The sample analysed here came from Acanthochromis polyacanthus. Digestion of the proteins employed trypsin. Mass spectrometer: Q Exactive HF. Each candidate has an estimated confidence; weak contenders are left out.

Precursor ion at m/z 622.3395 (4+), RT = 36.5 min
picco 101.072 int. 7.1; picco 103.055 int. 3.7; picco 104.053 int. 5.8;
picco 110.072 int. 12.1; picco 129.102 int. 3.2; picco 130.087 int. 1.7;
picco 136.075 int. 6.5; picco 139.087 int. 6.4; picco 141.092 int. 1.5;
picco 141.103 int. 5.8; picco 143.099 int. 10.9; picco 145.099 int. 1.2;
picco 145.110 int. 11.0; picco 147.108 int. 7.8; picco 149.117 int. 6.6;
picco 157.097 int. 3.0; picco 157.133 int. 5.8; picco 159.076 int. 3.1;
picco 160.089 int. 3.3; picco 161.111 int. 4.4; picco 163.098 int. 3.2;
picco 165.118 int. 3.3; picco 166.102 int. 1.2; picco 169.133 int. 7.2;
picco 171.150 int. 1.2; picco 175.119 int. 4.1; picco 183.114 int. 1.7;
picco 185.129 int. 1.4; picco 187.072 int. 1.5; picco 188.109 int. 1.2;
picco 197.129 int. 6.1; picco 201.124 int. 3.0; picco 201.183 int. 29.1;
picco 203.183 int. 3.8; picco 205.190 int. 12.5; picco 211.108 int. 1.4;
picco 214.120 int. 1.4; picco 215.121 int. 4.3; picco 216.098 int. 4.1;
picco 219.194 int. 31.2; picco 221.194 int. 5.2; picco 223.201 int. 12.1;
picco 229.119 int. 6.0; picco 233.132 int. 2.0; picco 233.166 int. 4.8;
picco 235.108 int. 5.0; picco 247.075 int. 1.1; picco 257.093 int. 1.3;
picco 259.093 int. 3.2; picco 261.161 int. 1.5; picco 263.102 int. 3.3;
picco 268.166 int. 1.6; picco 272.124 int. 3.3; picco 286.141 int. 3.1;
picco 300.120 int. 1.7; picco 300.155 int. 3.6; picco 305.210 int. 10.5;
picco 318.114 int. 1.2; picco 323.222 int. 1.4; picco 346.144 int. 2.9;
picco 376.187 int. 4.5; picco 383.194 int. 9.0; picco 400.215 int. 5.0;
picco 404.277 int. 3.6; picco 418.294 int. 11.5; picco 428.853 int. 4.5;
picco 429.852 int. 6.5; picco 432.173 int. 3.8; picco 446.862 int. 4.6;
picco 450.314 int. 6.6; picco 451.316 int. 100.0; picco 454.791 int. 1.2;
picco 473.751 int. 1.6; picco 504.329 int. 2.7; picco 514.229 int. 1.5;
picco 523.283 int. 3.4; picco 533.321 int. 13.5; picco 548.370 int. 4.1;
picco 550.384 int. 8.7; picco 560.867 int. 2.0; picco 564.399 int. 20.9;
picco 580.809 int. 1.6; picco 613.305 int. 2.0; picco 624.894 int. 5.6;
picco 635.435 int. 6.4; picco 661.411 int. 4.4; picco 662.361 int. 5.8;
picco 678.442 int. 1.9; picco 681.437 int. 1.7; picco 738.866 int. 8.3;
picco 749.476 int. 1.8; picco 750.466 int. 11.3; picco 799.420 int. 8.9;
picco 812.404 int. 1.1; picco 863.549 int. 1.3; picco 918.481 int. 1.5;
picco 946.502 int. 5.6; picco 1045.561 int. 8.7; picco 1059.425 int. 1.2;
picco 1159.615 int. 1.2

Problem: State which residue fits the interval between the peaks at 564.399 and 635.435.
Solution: The peaks are 71.036 apart, matching alanine (A) with residue mass 71.037.

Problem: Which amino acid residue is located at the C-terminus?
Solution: Lysine (K)

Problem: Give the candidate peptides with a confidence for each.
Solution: (+304.21)-LN(+0.98)EHFVNTTDFLDAIK(+304.21)
Confidence: secure, 99%

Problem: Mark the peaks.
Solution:
y1+	451.316
y2+	564.399
b2+	533.321
immonium H	110.072
b1+	418.294
y4+	750.466
tag ion	305.210
b4+	799.420
b6+	1045.561
b10++	738.866
y3+	635.435
b3+	662.361
b5+	946.502
b4++	400.215
int. DFL	376.187
int. NTTD	432.173
int. LDA	300.155
b6++	523.283
b5++	473.751
y5+	863.549
b7+	1159.615
b11++	812.404

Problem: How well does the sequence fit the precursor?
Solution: The theoretical value, m/z 622.3401, yields a relative error of -1.0 ppm.

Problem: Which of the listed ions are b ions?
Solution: b1, b2, b3, b4, b5, b6, b7, b10 and b11.

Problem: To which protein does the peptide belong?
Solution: Isocitrate dehydrogenase [NADP] (A0A3Q1G8R7), residues 428 to 443.